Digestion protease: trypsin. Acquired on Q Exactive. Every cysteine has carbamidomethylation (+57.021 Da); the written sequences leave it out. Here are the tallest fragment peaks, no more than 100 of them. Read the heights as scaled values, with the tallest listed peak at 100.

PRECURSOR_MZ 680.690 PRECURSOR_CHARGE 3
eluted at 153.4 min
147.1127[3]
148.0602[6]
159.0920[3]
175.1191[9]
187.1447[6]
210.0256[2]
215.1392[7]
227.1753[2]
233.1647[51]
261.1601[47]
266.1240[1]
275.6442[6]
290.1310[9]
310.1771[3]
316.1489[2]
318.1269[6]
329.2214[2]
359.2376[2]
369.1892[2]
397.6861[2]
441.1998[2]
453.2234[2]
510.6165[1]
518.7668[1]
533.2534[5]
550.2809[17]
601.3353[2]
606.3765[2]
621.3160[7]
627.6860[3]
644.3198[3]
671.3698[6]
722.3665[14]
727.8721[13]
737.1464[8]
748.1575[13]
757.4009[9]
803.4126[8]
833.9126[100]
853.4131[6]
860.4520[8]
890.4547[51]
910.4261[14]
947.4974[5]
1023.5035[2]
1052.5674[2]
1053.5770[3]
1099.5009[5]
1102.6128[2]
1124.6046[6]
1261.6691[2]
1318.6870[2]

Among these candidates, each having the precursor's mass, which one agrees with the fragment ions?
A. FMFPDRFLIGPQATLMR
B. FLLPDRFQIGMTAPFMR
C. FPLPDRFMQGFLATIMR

Answer: B

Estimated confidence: secure
Fragment annotation: 175.1191 is y(1)+; 227.1753 is int. LL; 233.1647 is a(2)+; 261.1601 is b(2)+; 275.6442 is y(4)++; 369.1892 is int. PDR; 453.2234 is y(3)+; 533.2534 is y(4)-NH3+; 550.2809 is y(4)+; 621.3160 is y(5)+; 722.3665 is y(6)+; 727.8721 is y(12)++; 757.4009 is int. PDRFQI; 833.9126 is y(14)++; 853.4131 is y(7)+; 890.4547 is y(15)++; 910.4261 is y(8)+; 1023.5035 is y(9)+; 1318.6870 is b(11)+